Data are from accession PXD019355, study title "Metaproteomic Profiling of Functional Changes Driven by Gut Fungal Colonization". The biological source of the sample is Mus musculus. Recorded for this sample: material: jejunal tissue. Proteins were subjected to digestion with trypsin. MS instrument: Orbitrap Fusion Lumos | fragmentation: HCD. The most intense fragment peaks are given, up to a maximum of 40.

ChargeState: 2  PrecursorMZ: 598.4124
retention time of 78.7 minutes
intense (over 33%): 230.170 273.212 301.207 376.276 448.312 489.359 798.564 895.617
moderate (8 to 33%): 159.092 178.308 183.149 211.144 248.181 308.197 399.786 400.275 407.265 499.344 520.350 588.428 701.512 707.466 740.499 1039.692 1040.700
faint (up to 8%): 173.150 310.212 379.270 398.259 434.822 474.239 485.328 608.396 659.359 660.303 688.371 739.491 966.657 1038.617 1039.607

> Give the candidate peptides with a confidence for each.
(+229.16)-APPLVIK(+229.16)
Match confidence: firm, 99%

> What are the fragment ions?
230.170 (whole tag), 895.617 (y6), 301.207 (b1), 448.312 (y6(2+)), 376.276 (y1), 489.359 (y2), 273.212 (a1), 798.564 (y5), 588.428 (y3), 407.265 (PPLV internal), 701.512 (y4), 308.197 (PPL internal), 211.144 (PL internal), 399.786 (y5(2+)), 707.466 (b5), 520.350 (PPLVI internal), 183.149 (PL-28 internal), 398.259 (b2), 310.212 (PLV internal), 608.396 (b4)

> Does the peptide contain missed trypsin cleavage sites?
There are none.

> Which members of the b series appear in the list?
b1, b2, b4 and b5.

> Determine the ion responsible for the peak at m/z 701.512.
At m/z 701.512: y4, corresponding to the last 4 residues (LVIK), charge 1+.